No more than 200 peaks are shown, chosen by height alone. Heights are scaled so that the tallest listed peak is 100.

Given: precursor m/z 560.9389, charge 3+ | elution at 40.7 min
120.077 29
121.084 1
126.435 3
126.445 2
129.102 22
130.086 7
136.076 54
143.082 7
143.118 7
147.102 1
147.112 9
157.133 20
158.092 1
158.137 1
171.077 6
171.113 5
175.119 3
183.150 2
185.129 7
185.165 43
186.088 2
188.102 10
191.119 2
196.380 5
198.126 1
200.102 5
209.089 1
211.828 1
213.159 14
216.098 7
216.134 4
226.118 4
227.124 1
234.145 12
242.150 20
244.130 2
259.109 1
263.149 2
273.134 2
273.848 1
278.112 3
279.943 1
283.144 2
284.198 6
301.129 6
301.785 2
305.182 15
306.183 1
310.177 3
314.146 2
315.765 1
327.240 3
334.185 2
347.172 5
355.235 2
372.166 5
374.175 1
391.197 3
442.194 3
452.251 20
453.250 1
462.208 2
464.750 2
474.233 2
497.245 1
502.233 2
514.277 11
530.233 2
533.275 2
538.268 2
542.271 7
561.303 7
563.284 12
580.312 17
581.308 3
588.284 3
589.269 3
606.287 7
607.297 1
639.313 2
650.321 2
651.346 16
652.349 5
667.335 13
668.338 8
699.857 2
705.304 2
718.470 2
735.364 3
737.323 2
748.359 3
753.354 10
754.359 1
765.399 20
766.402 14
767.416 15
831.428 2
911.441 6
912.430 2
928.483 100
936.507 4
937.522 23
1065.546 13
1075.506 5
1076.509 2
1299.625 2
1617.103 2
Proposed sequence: NTDKFFYNAQFASK - 0.99
Molecular formula: C78H109N19O23
Monoisotopic mass: 1679.7944 Da
Bonds covered: 10 of 13
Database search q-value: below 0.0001
Organism: Sordaria macrospora
Observed mass: 1679.795 Da
Residues whose order the peaks leave open: N1-T2, D3-F5
Marked peaks: 136.076 is imm. Y; 129.102 is y1-H2O+; 452.251 is y4+; 765.399 is y7+; 580.312 is y5+; 651.346 is y6+; 305.182 is y3+; 766.402 is y7+ M+1; 667.335 is y11-NH3++; 234.145 is y2+; 563.284 is y5-NH3+; 188.102 is a2+; 753.354 is b6+; 147.112 is y1+; 606.287 is b5+; 216.098 is b2+; 130.086 is y1-NH3+; 911.441 is y8-NH3+; 652.349 is y6+ M+1; 1075.506 is y9+; 347.172 is internal AQF; 216.134 is y2-H2O+; 748.359 is y7-NH3+; 442.194 is b4-NH3+; 589.269 is b5-NH3+; 588.284 is b5-H2O+; 391.197 is internal DKF; 314.146 is internal NAQ; 538.268 is y9++; 1076.509 is y9+ M+1; 754.359 is b6+ M+1; 306.183 is y3+ M+1
Likely interfering peptide: VIAVAYHPSNNELVR, 3+, precursor 561.30. Ions: 175.119 is y1+; 213.159 is b2+; 284.198 is b3+; 831.428 is y7+; 928.483 is y8+; 1065.546 is y9+

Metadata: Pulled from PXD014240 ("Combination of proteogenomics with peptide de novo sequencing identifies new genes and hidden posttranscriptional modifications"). Organism: Sordaria macrospora. Conditions of this sample: strain: R19027 (wild type); genotype: wild type; genome: PRJNA391581; material: mycelium; time: 7 days; medium: BMM liquid medium; method: trypsin digestion, pH 8. enzyme=trypsin.